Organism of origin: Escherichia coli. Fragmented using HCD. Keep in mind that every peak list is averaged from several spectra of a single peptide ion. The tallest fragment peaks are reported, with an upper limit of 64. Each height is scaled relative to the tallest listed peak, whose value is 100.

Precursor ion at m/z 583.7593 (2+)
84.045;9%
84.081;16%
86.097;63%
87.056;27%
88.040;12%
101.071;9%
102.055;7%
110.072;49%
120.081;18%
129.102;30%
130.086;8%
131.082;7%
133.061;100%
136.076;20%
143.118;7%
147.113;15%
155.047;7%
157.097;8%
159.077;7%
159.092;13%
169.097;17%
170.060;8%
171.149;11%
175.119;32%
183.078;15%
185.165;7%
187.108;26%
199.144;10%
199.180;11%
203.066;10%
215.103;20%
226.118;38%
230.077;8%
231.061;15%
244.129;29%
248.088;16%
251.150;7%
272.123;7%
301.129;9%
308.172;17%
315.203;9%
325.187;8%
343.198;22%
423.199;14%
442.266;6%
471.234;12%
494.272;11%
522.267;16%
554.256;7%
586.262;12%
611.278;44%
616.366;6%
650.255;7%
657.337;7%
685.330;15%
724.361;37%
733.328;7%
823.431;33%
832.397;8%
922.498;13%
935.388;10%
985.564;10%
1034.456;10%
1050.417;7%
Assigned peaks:
- Imm-L/I, 86.10
- Imm-N, 87.06
- Imm-D, 88.04
- Imm-H, 110.07
- Imm-F, 120.08
- y(1), 133.06
- Imm-Y, 136.08
- a(2), 187.11
- internal SD, 203.07
- b(2), 215.10
- y(2)-H2O, 230.08
- y(2)-NH3, 231.06
- a(3), 244.13
- y(2), 248.09
- internal LH, 251.15
- b(3), 272.12
- internal HY, 301.13
- internal GLH, 308.17
- internal DGLH, 423.20
- internal GLHY, 471.23
- a(5), 494.27
- b(5), 522.27
- a(6), 657.34
- b(6), 685.33
- b(7), 832.40
- y(8)-NH3, 935.39
- b(9), 1034.46
- y(9)-NH3, 1050.42
Top candidate: VDGLHYFSDN
How sure: 99%
Modified residues: none
Chemical formula: C52H71N13O18
Matched intensity: 52%